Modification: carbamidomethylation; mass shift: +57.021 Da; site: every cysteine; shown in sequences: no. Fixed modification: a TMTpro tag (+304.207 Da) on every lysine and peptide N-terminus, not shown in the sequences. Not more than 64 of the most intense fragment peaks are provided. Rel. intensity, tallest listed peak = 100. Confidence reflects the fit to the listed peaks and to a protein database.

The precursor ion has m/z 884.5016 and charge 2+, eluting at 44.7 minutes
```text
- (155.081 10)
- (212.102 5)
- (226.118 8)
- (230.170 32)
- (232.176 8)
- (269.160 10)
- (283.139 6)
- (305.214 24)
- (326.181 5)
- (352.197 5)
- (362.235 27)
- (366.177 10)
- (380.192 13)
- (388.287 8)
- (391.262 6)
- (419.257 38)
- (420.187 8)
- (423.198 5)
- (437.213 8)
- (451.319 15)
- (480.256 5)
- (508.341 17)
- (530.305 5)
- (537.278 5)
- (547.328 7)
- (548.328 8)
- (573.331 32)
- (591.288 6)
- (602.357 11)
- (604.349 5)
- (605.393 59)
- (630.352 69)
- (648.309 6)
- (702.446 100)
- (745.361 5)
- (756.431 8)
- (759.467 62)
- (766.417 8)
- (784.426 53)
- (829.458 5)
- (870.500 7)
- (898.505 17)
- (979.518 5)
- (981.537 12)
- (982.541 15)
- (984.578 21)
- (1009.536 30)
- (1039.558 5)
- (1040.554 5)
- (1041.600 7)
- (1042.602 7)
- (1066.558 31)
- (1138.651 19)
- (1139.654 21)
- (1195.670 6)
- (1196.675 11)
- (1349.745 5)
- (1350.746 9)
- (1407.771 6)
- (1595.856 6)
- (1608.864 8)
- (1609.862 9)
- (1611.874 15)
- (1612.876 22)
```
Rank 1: GGPGGPGPQGPPGK
How sure: confident
PTMs: only the fixed ones | Calculated mass: 1766.9925 Da | Precursor error: -2.2 ppm | Backbone bonds with an ion: 11 of 13 | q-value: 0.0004 | Protein: Collagen alpha-1(III) chain (COL3A1, P02461) | Observed mass: 1766.989 Da | Stretches of unproven order: P3-G4, P8-Q9
Fragment ions: int. GP (155.08), int. GPG (212.10), int. PQ (226.12), int. GPQ (283.14), cleaved tag (305.21), b_1 (362.24), int. PGGPG (366.18), int. PGPQ (380.19), a_2 (391.26), b_2 (419.26), int. PGPQG (437.21), y_1 (451.32), y_2 (508.34), b_4 (573.33), a_5 (602.36), y_3 (605.39), b_5 (630.35), y_4 (702.45), a_7 (756.43), y_5 (759.47), b_7-18 (766.42), b_7 (784.43), y_6-17 (870.50), a_9 (981.54), y_7 (984.58), b_9 (1009.54), y_8 (1041.60), y_8 iso1 (1042.60), b_10 (1066.56), y_9 (1138.65), y_9 iso1 (1139.65), y_10 (1195.67), y_12 (1349.75)

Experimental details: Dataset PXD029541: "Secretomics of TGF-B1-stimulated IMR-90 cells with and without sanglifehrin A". The material is from Homo sapiens. Sample conditions: strain: IMR-90; material: lung fibroblast culture supernatant (secretome); method: TMT multiplexed, Orbitrap Fusion Lumos; extract: tryptic peptides. Protease used: trypsin.